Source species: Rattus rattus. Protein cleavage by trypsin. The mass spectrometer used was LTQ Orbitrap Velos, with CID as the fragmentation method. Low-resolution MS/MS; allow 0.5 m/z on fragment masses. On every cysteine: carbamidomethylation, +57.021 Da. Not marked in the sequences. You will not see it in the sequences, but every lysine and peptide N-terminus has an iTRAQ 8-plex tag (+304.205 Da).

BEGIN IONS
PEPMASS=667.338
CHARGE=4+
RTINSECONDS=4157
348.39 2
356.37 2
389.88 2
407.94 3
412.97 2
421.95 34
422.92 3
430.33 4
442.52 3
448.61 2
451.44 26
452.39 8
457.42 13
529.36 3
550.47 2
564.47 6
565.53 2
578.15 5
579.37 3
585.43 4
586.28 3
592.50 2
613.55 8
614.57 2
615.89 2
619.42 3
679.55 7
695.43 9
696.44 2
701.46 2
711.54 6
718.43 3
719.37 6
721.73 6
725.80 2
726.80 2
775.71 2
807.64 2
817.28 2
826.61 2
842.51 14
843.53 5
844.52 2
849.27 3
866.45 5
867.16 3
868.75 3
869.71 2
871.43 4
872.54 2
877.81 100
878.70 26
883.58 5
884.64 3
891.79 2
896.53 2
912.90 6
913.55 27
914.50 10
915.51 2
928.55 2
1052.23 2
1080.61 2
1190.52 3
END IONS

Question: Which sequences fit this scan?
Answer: M[Oxidation]ENFAPGFQVGDGIGM[Oxidation]DLK
Reliability: 0.99
Alternatives: none close

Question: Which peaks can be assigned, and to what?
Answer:
- y14(2+), 877.81
- b4(2+), 421.95
- b5, 913.55
- y1, 451.44
- b4, 842.51
- b5(2+), 457.42
- b5 isotope, 914.50
- b3, 695.43
- y9(2+), 613.55
- y3, 679.55
- y2, 564.47
- y5, 883.58
- b4 isotope, 843.53
- y5 isotope, 884.64
- b3 isotope, 696.44
- y2 isotope, 565.53
- b17(2+), 1052.23
- b12(2+), 807.64

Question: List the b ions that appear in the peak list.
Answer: b3, b4, b5, b12 and b17.

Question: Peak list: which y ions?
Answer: y1, y2, y3, y5, y9 and y14.

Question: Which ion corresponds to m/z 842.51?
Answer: The ion at m/z 842.51 is b4, corresponding to the first 4 residues (MENF), charge 1+.

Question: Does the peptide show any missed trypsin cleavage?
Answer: No missed cleavages.